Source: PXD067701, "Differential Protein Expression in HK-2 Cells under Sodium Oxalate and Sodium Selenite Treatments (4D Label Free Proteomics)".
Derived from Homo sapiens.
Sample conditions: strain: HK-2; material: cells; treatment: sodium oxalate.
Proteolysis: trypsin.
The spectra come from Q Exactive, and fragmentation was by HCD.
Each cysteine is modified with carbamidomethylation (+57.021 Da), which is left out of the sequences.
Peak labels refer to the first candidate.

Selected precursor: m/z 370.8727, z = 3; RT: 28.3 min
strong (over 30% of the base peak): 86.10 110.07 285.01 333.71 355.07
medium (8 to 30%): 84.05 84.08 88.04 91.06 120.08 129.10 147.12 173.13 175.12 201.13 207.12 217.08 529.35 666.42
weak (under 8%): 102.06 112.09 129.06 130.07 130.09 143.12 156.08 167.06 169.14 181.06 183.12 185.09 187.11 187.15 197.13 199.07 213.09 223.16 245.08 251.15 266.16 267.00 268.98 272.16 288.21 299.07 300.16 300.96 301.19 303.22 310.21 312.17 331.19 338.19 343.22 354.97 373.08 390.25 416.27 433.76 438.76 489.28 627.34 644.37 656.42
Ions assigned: y1+ at 175.12, y2+ at 288.21, y3+ at 416.27, y4+ at 529.35, y5+ at 666.42, y5++ at 333.71, y6++ at 390.25, y7++ at 433.76, b2+ at 245.08, y8-H2O++ at 489.28, a1+ at 88.04, a2+ at 217.08, imm E-H2O at 84.05, imm L/I at 86.10, imm E at 102.06, imm H at 110.07, imm R-NH3 at 112.09
Top candidate: DESIHLQLR
How sure: secure
Modifications: none | Chemical formula: C47H79N15O16 | Calculated mass: 1109.5829 Da | Share of listed intensity explained: 37% | Bonds covered: 7 of 8 | From protein: Eukaryotic translation initiation factor 3 subunit L (EIF3L, Q9Y262) | Organism: Homo sapiens | Observed mass: 1109.596 Da